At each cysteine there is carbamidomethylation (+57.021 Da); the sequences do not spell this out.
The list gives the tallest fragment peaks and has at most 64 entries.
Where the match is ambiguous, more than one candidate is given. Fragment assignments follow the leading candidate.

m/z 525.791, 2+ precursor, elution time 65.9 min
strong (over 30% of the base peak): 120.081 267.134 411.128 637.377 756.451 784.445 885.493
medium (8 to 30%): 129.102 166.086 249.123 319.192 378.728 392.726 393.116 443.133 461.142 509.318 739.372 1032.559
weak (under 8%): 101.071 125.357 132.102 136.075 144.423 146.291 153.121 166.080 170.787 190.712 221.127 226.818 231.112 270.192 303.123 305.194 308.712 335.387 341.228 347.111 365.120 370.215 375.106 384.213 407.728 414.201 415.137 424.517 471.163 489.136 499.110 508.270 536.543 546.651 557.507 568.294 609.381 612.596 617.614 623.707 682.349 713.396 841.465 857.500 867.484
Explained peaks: 101.071 (immonium Q) | 120.081 (immonium F) | 166.086 (y1) | 249.123 (y2-H2O) | 267.134 (y2) | 270.192 (b2) | 319.192 (b6++) | 341.228 (b3) | 384.213 (b7-NH3++) | 392.726 (b7++) | 414.201 (y3) | 509.318 (b5) | 609.381 (a6) | 637.377 (b6) | 756.451 (a7) | 784.445 (b7) | 857.500 (a8) | 867.484 (b8-H2O) | 885.493 (b8)
Putative peptide: LRAPAQFTF
Confidence: firm
PTMs: none; Formula: C50H75N13O12; Monoisotopic mass: 1049.5658 Da; Matched intensity: 62%; Cleavages seen: 6 of 8; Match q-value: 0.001; Protein match: Cytoplasmic dynein 2 intermediate chain 2 (DYNC2I2, Q96EX3); Residues: 380-388; Order not shown by the fragments: L1-R2, P4-A5

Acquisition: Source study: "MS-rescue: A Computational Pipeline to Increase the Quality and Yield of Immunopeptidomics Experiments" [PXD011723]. Sample from Homo sapiens. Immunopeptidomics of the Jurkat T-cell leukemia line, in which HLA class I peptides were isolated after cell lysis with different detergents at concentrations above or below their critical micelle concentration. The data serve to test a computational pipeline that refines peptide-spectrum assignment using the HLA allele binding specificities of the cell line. Conditions of this sample: strain: Jurkat; material: cells; health: T-cell acute lymphoblastic leukemia; treatment: lysis with sodium deoxycholate; dose: 0.25% (w/v); extract: HLA class I immunoprecipitation (W6/32); fraction: pooled odd fractions. The experiment did not involve protease digestion of the sample. The instrument used was Orbitrap Fusion Lumos.